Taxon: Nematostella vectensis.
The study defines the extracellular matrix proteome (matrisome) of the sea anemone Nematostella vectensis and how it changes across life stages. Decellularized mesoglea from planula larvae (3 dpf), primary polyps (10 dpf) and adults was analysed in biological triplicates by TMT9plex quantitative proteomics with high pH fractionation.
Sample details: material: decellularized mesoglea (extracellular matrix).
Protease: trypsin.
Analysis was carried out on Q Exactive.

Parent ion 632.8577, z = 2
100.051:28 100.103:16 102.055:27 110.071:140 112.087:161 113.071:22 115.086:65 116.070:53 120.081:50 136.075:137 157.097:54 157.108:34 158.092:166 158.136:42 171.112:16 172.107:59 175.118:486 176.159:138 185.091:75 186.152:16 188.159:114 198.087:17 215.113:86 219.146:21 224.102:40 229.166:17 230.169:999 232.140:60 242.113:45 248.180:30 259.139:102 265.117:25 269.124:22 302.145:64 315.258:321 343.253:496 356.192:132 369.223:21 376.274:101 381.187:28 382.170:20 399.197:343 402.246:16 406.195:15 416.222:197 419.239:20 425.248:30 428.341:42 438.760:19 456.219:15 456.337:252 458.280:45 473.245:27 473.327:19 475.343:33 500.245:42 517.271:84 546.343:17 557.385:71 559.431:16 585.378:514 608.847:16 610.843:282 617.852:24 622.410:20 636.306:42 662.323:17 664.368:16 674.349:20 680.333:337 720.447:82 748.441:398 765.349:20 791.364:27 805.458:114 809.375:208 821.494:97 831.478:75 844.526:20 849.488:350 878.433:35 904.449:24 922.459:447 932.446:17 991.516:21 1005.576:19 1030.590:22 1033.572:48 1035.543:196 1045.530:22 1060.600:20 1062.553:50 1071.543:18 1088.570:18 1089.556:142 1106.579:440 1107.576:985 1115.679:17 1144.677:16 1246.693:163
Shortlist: {"[+229.1629]-LLEYTPSGR": "99%"}
PTMs: a TMT 6/10/11-plex tag on the N-terminus | Elemental formula: C54[13C]4H94N13[15N]O17 | Monoisotopic mass: 1263.7026 Da | Bonds covered: 7 of 8 | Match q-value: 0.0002
Matched peaks: 230.169 intact tag, 585.378 b3, 343.253 b1, 175.118 y1, 922.459 y8, 748.441 b4, 849.488 b5, 399.197 y4-NH3, 680.333 y6, 315.258 a1, 456.337 b2, 809.375 y7, 416.222 y4, 158.092 y1-NH3, 112.087 R-NH3 immonium, 136.075 Y immonium, 259.139 y5 2+, 821.494 a5, 215.113 y2-NH3, 517.271 y5, 720.447 a4, 831.478 b5-H2O, 185.091 int. PS, 557.385 a3, 302.145 y3-NH3, 232.140 y2, 157.097 int. PS-CO, 1033.572 b7, 242.113 int. PSG, 428.341 a2, 500.245 y5-NH3, 224.102 int. PSG-H2O, 157.108 y1-H2O, 102.055 E immonium, 791.364 y7-H2O, 265.117 int. YT, 904.449 y8-H2O, 1005.576 a7, 662.323 y6-H2O, 406.195 int. LEY